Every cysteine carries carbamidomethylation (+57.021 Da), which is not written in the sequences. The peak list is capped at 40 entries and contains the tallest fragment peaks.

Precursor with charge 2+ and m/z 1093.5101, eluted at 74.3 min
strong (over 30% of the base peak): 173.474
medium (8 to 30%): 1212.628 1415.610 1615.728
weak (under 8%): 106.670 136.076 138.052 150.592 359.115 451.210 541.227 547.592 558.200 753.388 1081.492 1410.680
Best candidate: EGGDLVSITSSEEEQYVTSR, toss-up, 60%
Neutral mass: 2185.006 Da
Peak identities: {"136.076": "imm Y", "359.115": "b4", "753.388": "y6", "1415.610": "y12", "1615.728": "y14"}

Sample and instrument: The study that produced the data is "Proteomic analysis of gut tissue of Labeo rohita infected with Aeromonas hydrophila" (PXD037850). Biological source: Labeo rohita. The sample: material: intestine tissue; treatment: vehicle (PBS injection); time: 48 hours post infection. Proteolysis was carried out with trypsin. Spectra were recorded on Orbitrap Fusion using HCD fragmentation.